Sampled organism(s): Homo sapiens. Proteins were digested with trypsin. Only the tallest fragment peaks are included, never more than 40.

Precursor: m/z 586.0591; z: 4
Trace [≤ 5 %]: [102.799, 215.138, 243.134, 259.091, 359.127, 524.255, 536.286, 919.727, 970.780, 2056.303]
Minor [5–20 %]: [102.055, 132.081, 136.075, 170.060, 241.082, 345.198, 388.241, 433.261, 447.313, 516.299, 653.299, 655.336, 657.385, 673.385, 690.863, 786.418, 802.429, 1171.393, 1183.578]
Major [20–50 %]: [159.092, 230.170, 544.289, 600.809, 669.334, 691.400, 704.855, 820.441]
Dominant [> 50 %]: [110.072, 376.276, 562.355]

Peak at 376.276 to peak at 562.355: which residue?
Delta = 186.079; match: tryptophan (W) (residue mass 186.079).

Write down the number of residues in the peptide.
Length: 15 residues.

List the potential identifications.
{"[TMT6plex]-DAQLEEREHAIEEWK[TMT6plex]": "almost certain"}

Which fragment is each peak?
  102.055 E immonium
  110.072 H immonium
  159.092 W immonium
  215.138 LE-CO internal
  230.170 cleaved tag
  241.082 EE-H2O internal
  243.134 LE internal
  259.091 EE internal
  345.198 b1
  376.276 y1
  388.241 a2
  516.299 a3
  536.286 b7²⁺
  544.289 b3
  562.355 y2
  600.809 b8²⁺
  669.334 b9²⁺
  673.385 y3-H2O
  691.400 y3
  704.855 b10²⁺
  786.418 b5
  802.429 y4-H2O
  820.441 y4
  1183.578 b8-NH3